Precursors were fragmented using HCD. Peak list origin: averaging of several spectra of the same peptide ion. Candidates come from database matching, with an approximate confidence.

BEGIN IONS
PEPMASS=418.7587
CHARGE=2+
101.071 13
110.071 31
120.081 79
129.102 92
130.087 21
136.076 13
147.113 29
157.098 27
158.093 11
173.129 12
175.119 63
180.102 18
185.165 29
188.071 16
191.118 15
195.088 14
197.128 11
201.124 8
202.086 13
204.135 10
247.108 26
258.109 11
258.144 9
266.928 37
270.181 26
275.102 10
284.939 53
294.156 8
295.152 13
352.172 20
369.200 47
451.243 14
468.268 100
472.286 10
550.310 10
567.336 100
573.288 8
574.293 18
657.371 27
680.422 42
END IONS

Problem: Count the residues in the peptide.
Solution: Length: 8 residues.

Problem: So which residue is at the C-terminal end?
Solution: R, that is, arginine.

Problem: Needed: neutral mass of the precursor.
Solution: It comes to 835.503 Da, via (m/z − 1.00728) × 2.

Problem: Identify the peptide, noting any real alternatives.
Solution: GVIVVGHR, 99%

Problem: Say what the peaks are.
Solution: y4 (468.27) | y5 (567.34) | a2 (129.10) | y1 (175.12) | y3 (369.20) | y6 (680.42) | immonium H (110.07) | b2 (157.10) | b3 (270.18) | y3-NH3 (352.17) | internal GH (195.09) | y4-NH3 (451.24) | y2-NH3 (295.15) | y1-NH3 (158.09) | y5-NH3 (550.31) | internal VGH (294.16)

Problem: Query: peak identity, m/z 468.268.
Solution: m/z: 468.268 | Ion: y4 | Description: the last 4 residues (VGHR), charge 1+

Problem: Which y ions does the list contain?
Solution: y1, y3, y4, y5 and y6.

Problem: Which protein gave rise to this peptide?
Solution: Glutamate/aspartate import solute-binding protein (gltI, P37902), residues 40 to 47.

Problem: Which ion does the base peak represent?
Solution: The peak at m/z 468.268 is assigned to y4, which represents the last 4 residues (VGHR), charge 1+.